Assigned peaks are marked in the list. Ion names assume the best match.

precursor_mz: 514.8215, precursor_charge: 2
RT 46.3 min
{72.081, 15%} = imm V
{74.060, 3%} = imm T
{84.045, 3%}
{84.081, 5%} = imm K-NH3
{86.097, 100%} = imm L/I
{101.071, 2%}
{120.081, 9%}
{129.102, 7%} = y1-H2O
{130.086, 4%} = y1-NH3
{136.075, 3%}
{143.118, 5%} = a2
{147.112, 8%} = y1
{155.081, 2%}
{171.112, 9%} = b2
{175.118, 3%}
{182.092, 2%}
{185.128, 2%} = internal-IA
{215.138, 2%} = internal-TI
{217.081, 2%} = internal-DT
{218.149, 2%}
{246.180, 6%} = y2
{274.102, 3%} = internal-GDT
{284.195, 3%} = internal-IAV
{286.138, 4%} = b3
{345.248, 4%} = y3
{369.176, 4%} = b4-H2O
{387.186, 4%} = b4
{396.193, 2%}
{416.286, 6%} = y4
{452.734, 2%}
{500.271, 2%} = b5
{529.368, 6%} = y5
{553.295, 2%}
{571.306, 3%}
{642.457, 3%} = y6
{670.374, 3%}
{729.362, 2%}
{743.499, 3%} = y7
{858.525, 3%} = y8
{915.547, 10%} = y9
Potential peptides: {"IGDTIIAVVK": "99%"}
Mods: none | Chemical formula: C47H85N11O14 | Explained intensity: 85% | Bonds covered: 9 of 9 | From protein: Large ribosomal subunit protein uL14c (rpl14, A0T0I9) | Protein positions: 34-43 | Organism: Phaeodactylum tricornutum | Residues whose order the peaks leave open: none

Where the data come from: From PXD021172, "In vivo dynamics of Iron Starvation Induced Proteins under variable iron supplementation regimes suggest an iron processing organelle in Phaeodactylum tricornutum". Sample species: Phaeodactylum tricornutum. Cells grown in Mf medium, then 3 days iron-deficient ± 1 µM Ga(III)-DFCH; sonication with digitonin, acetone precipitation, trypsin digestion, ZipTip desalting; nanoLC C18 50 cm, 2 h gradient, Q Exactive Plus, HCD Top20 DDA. Conditions of this sample: material: cells. Proteolysis was carried out with trypsin. Spectra were acquired on Q Exactive Plus.